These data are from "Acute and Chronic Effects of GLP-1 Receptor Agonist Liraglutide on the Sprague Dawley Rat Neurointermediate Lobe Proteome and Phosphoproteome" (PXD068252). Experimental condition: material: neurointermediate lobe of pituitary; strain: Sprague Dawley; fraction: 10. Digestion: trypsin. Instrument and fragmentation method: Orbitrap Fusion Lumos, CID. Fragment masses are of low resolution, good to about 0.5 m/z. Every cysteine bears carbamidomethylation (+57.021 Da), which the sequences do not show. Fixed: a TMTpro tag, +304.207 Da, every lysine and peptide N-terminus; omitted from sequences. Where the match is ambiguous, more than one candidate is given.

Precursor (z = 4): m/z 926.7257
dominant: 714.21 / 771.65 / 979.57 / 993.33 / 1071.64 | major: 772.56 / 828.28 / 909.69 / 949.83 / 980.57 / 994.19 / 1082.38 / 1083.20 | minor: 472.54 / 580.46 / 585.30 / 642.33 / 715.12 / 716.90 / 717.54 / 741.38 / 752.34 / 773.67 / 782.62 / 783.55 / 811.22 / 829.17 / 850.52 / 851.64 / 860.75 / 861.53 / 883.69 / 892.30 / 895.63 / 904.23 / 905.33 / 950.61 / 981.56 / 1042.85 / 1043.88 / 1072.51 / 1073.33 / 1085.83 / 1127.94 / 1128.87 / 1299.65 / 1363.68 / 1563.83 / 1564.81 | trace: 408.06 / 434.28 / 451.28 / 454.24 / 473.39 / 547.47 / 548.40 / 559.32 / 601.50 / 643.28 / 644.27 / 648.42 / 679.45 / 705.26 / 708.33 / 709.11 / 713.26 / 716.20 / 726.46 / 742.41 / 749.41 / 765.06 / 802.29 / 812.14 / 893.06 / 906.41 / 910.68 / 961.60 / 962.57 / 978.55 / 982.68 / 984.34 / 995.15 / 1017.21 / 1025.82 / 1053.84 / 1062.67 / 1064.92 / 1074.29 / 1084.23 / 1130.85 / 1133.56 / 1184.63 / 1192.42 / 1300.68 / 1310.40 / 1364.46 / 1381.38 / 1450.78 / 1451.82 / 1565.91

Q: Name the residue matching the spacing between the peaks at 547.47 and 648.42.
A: The interval measures 100.95 and matches threonine (T), residue mass 101.05.

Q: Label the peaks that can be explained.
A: {"y1": 451.28, "y2": 580.46, "y3": 679.45, "y11++": 771.65, "y12++": 828.28, "y13++": 892.30, "y14++": 949.83, "y15++": 993.33, "y16++": 1042.85, "y18++": 1127.94, "b2": 547.47, "b3": 648.42, "b4": 749.41, "b5": 850.52, "b6": 979.57, "b8": 1133.56, "b11": 1450.78, "b12": 1563.83, "b12++": 782.62, "b13++": 811.22, "b14++": 860.75, "b15++": 904.23, "b18++": 1082.38, "b6 iso1": 980.57, "b12 iso1": 1564.81}

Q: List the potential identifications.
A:
#1 EITTTEPGSTEIGVSDQLDPQQEGAHVEK 99%

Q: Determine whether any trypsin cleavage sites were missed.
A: None present.

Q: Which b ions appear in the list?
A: b2, b3, b4, b5, b6, b8, b11, b12, b13, b14, b15 and b18.

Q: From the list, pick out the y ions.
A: y1, y2, y3, y11, y12, y13, y14, y15, y16 and y18.

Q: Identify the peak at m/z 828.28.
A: The peak at m/z 828.28 is the ion y12++, which here means the last 12 residues (LDPQQEGAHVEK), charge 2+.